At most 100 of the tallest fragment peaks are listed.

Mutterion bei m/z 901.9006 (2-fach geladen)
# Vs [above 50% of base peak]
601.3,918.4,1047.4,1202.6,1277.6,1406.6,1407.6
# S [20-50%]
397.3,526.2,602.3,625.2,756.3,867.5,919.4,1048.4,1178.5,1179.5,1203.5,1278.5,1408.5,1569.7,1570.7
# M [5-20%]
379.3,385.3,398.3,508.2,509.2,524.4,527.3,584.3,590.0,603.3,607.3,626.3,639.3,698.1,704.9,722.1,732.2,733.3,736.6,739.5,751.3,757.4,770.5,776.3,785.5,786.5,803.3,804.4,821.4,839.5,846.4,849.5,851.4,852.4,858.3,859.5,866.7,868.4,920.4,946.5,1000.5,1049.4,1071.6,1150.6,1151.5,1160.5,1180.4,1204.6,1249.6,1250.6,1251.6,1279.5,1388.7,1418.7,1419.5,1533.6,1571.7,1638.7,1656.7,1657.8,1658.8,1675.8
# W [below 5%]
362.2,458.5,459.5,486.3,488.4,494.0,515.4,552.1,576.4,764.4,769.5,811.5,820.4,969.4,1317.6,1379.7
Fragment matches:
397.3: y3+
526.2: y4+
625.2: y5+
756.3: y6+
1000.5: y8+
1071.6: y9+
1202.6: y10+
1317.6: y11+
1418.7: y12+
1533.6: y13+
385.3: b3+
486.3: b4+
601.3: b5+
732.2: b6+
803.3: b7+
918.4: b8+
1047.4: b9+
524.4: b9++
1178.5: b10+
590.0: b10++
1277.6: b11+
639.3: b11++
1406.6: b12+
1569.7: b13+
1656.7: b14+
379.3: y3-H2O+
508.2: y4-H2O+
607.3: y5-H2O+
867.5: y7-H2O+
584.3: b5-NH3+
1160.5: b10-H2O+
1388.7: b12-H2O+
1638.7: b14-H2O+
1150.6: a10+
1249.6: a11+
398.3: y3+ iso1
527.3: y4+ iso1
602.3: b5+ iso1
626.3: y5+ iso1
733.3: b6+ iso1
757.4: y6+ iso1
804.4: b7+ iso1
919.4: b8+ iso1
1048.4: b9+ iso1
1179.5: b10+ iso1
1203.5: y10+ iso1
1278.5: b11+ iso1
1407.6: b12+ iso1
1570.7: b13+ iso1
1657.8: b14+ iso1
Possible identities:
  IRDTDMADEMVQ(deam)YSK (0.99)
Elemental formula: C74H119N19O29S2; Mass error: +0.2 ppm; Matched intensity: 77%; Measured neutral mass: 1801.787 Da; Stretches of unproven order: I1-R2

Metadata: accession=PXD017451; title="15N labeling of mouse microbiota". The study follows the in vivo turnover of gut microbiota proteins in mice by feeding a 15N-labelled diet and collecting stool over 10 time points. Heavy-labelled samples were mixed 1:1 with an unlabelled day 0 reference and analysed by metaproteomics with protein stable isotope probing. The sample: organism: Mus musculus gut microbiota; material: stool; treatment: 15N-labelled diet; mixture: labelled sample plus unlabelled day 0 reference. Protein digestion was performed with trypsin. MS instrument: LTQ Orbitrap Elite | fragmentation: CID. Fragment tolerance: 0.5 m/z.